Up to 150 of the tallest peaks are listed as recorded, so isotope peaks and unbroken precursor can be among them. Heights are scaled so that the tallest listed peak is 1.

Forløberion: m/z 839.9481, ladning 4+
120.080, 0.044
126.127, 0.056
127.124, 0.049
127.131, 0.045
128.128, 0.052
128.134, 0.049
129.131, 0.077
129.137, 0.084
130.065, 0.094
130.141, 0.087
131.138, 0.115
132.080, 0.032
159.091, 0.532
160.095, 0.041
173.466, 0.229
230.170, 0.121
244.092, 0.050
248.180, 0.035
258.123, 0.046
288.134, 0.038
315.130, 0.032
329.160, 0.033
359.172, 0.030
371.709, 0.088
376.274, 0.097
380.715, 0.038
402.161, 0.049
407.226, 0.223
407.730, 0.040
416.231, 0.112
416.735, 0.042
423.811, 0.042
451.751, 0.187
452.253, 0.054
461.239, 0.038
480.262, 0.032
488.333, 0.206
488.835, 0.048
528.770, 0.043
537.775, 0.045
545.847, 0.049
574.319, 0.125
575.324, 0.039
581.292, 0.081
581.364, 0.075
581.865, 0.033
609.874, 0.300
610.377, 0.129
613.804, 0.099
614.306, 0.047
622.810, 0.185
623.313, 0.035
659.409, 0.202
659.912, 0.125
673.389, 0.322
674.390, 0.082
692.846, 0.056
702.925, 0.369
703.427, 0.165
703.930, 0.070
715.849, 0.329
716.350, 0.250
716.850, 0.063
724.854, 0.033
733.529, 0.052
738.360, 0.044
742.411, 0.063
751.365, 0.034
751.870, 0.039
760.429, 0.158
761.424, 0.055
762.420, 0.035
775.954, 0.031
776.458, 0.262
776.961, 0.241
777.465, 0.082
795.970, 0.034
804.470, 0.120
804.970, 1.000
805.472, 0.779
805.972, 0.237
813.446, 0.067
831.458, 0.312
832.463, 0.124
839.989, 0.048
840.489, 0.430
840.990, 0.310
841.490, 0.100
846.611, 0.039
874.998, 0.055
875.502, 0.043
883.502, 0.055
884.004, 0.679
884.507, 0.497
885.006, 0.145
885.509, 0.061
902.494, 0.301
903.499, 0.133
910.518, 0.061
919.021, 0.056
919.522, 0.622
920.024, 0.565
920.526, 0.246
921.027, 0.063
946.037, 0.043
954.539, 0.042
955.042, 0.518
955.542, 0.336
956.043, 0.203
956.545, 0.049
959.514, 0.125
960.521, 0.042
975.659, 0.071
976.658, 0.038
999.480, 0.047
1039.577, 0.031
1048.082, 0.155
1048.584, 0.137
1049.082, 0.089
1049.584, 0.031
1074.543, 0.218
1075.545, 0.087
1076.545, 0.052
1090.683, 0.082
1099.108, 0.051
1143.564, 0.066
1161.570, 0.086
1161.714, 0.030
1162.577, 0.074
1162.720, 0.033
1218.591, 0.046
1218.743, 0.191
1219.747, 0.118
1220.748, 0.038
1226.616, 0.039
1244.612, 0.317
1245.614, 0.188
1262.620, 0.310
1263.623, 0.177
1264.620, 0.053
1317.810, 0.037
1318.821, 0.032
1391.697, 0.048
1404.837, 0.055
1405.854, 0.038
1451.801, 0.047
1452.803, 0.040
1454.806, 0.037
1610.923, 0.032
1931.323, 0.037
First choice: [TMT6plex]-AC[Carbamidomethyl]IVSAAGDSTWAASAGFSVGADELK[TMT6plex]K[TMT6plex], near certain, 99%
Calculated monoisotopic mass: 3355.7691 Da | Precursor mass error: -1.7 ppm | Backbone bonds with an ion: 23 of 26 | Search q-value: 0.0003 | Source protein: Profilin (CTHT_0032700, G0S593) | Protein positions: 20-46 | Stretches of unproven order: A1-C2, S5-A6, S15-A16
Fragment assignments: 376.274 y(1)+ | 733.529 y(2)+ | 846.611 y(3)+ | 423.811 y(3)++ | 975.659 y(4)+ | 488.333 y(4)++ | 1090.683 y(5)+ | 545.847 y(5)++ | 1161.714 y(6)+ | 581.364 y(6)++ | 1218.743 y(7)+ | 609.874 y(7)++ | 1317.810 y(8)+ | 659.409 y(8)++ | 1404.837 y(9)+ | 702.925 y(9)++ | 776.458 y(10)++ | 804.970 y(11)++ | 884.004 y(13)++ | 919.522 y(14)++ | 955.042 y(15)++ | 1048.082 y(16)++ | 461.239 b(2)+ | 574.319 b(3)+ | 673.389 b(4)+ | 831.458 b(6)+ | 902.494 b(7)+ | 959.514 b(8)+ | 1074.543 b(9)+ | 1161.570 b(10)+ | 1262.620 b(11)+ | 795.970 y(11)-H2O++ | 874.998 y(13)-H2O++ | 910.518 y(14)-H2O++ | 946.037 y(15)-H2O++ | 1039.577 y(16)-NH3++ | 742.411 b(5)-H2O+ | 813.446 b(6)-H2O+ | 1143.564 b(10)-H2O+ | 1244.612 b(11)-H2O+ | 244.092 int. AGD | 258.123 int. WA | 288.134 int. TW | 315.130 int. AAGD | 329.160 int. WAA | 359.172 int. TWA | 120.080 imm. F | 159.091 imm. W | 230.170 tag ion | 126.127 tag reporter | 127.124 tag reporter | 127.131 tag reporter | 128.128 tag reporter | 128.134 tag reporter | 129.131 tag reporter | 129.137 tag reporter | 130.141 tag reporter | 131.138 tag reporter | 160.095 imm. W isotope | 488.835 y(4)++ isotope | 575.324 b(3)+ isotope | 581.865 y(6)++ isotope | 610.377 y(7)++ isotope | 659.912 y(8)++ isotope | 674.390 b(4)+ isotope | 703.427 y(9)++ isotope | 703.930 y(9)++ 2nd isotope | 776.961 y(10)++ isotope | 777.465 y(10)++ 2nd isotope | 805.472 y(11)++ isotope | 805.972 y(11)++ 2nd isotope | 832.463 b(6)+ isotope | 875.502 y(13)-H2O++ isotope | 884.507 y(13)++ isotope | 885.006 y(13)++ 2nd isotope | 885.509 y(13)++ 3rd isotope | 903.499 b(7)+ isotope | 920.024 y(14)++ isotope | 920.526 y(14)++ 2nd isotope | 921.027 y(14)++ 3rd isotope | 955.542 y(15)++ isotope | 956.043 y(15)++ 2nd isotope | 956.545 y(15)++ 3rd isotope | 960.521 b(8)+ isotope | 976.658 y(4)+ isotope | 1048.584 y(16)++ isotope | 1049.082 y(16)++ 2nd isotope | 1049.584 y(16)++ 3rd isotope | 1075.545 b(9)+ isotope | 1076.545 b(9)+ 2nd isotope | 1162.577 b(10)+ isotope | 1162.720 y(6)+ isotope | 1219.747 y(7)+ isotope | 1220.748 y(7)+ 2nd isotope | 1245.614 b(11)-H2O+ isotope | 1263.623 b(11)+ isotope | 1264.620 b(11)+ 2nd isotope | 1318.821 y(8)+ isotope

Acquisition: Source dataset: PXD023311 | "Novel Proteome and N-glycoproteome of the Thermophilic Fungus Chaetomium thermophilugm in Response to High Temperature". organism=Thermochaetoides thermophila. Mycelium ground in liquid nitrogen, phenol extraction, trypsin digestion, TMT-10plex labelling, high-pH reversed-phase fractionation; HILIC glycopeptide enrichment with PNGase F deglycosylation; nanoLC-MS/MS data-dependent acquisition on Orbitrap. Conditions of this sample: strain: CGMCC 3.17990; material: mycelium; medium: CCM medium; time: 3 days growth; temperature: 30, 50 and 55 °C mixed in one TMT set; fraction: 11. Proteins were cut into peptides with trypsin. Mass spectrometer: Q Exactive Plus. Fragmentation method: HCD.